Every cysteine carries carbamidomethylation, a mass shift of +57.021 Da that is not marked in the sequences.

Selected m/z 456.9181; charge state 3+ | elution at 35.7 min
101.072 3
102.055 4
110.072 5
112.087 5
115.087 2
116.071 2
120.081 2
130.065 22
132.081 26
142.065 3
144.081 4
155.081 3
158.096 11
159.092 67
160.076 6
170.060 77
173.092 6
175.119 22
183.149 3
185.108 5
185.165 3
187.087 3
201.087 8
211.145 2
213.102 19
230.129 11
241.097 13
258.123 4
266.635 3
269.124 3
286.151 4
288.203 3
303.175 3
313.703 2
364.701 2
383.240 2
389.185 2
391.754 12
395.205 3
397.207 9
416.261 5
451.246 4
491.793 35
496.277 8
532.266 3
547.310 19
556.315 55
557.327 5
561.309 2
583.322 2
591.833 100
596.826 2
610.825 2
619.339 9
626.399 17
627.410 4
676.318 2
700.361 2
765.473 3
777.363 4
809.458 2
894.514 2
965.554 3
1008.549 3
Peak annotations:
m/z 175.12: y1 +R
m/z 303.18: y2 +Q
m/z 416.26: y3 +L
m/z 626.40: y5 +PI
m/z 313.70: y5++
m/z 391.75: y6++ +R
m/z 491.79: y8++ +AE
m/z 556.32: y9++ +E
m/z 591.83: y10++ +A
m/z 258.12: b2 +WA
m/z 286.15: y2-NH3
m/z 765.47: y6-NH3
m/z 383.24: y6-NH3++
m/z 894.51: y7-NH3
m/z 965.55: y8-NH3
m/z 547.31: y9-H2O++
m/z 583.32: y10-NH3++
m/z 230.13: a2
m/z 451.25: prec-NH3+++
m/z 173.09: int(AE-CO)
m/z 183.15: int(PI-CO)
m/z 201.09: int(AE)
m/z 211.15: int(PI)
m/z 101.07: imm(Q)
m/z 102.06: imm(E)
m/z 112.09: imm(R-NH3)
m/z 159.09: imm(W)
Call: WAEAERPILQR (99%)
Modified residues: none
Calculated mass: 1367.7310 Da
Precursor mass error: +1.1 ppm
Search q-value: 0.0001
Source protein: FKBP-type peptidyl-prolyl isomerase, trigger factor family (MXAN_1178, Q1DD35)
Neutral mass: 1367.732 Da
Stretches of unproven order: A4-E5, P7-I8

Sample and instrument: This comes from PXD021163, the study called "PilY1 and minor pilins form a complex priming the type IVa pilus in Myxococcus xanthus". The origin of the sample is Myxococcus xanthus DK 1622. Sample details: strain: DK1622 derivative. Peptides were produced with trypsin as the protease. Measurements were performed with Q Exactive as the instrument.